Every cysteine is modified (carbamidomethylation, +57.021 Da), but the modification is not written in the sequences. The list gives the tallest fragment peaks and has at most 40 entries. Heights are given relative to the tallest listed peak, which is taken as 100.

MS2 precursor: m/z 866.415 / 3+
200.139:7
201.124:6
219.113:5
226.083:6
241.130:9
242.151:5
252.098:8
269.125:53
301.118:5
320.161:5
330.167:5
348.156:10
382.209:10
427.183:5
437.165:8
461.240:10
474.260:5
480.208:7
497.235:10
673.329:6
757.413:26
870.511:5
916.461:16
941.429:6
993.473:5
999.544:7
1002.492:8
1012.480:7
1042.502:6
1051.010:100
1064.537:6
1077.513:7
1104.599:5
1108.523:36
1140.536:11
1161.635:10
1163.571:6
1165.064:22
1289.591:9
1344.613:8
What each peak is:
y(7): 757.413
y(9) +EL: 999.544
y(16)(2+): 916.461
y(18)(2+) +GD: 1002.492
y(19)(2+) +P: 1051.010
y(20)(2+) +D: 1108.523
y(21)(2+) +I: 1165.064
b(2) +[+26.0157]-NQ: 269.125
b(3) +I: 382.209
b(4) +D: 497.235
y(2)-18: 200.139
y(2)-17: 201.124
y(18)-18(2+): 993.473
y(19)-17(2+): 1042.502
b(2)-17: 252.098
b(4)-17: 480.208
a(2): 241.130
QI internal: 242.151
PAEE internal: 427.183
ID: [+26.0157]-NQIDPGDGEDRDLFELPAEELAK
Confidence in the match: very low, 25%
Competing matches: other (moderate, 75%)
Measured neutral mass: 2596.223 Da

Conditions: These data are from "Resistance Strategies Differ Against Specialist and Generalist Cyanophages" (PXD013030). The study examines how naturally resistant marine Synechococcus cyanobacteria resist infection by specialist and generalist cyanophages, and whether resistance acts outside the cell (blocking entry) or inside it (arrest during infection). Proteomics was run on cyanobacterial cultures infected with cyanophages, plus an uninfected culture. Sample details: organism: Synechococcus; treatment: cyanophage infection. Proteins were subjected to digestion with trypsin. Note that the data were acquired on Q Exactive with HCD fragmentation.